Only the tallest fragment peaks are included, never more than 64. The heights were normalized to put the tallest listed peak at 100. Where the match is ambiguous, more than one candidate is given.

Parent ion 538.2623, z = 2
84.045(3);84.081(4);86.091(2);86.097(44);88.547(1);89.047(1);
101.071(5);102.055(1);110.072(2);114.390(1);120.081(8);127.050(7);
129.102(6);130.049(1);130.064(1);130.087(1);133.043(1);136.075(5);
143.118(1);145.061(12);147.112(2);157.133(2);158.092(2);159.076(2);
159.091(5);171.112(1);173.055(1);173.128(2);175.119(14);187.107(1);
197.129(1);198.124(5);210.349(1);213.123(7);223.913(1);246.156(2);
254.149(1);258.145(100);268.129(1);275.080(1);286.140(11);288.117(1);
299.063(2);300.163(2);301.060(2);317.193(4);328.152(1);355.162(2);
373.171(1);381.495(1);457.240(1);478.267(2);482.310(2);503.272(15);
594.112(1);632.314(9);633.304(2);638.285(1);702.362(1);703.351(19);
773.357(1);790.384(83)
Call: [+57.0215]-DLSAEWAAR (more likely than not); alternatively D[+57.0215]LSAEWAAR (less likely)
The fragments leave the site open.
Protein match: Citrate synthase (BJF96_g5019, A0A2J8E507); Position in protein: 142-150; Organism: Verticillium dahliae
Explained peaks (best match):
| m/z | ion |
|---|---|
| 175.119 | y1 |
| 246.156 | y2 |
| 317.193 | y3 |
| 503.272 | y4 |
| 632.314 | y5 |
| 703.351 | y6 |
| 790.384 | y7 |
| 173.055 | b1 |
| 286.140 | b2 |
| 373.171 | b3 |
| 158.092 | y1-NH3 |
| 300.163 | y3-NH3 |
| 773.357 | y7-NH3 |
| 268.129 | b2-H2O |
| 355.162 | b3-H2O |
| 145.061 | a1 |
| 258.145 | a2 |
| 159.076 | SA internal |
| 288.117 | SAE internal |
| 84.045 | imm(E-H2O) |
| 86.097 | imm(L/I) |
| 102.055 | imm(E) |
| 159.091 | imm(W) |

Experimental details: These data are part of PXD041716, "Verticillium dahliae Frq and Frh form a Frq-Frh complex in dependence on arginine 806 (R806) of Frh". Material from Verticillium dahliae JR2 was analysed. The sample: strain: JR2; material: mycelium; medium: simulated xylem medium; time: 2 days; extract: GFP pull-down eluate. Proteolysis was carried out with trypsin. MS instrument: Q Exactive HF. Multiply charged fragments may be listed at their singly charged m/z, since the data were charge-deconvoluted.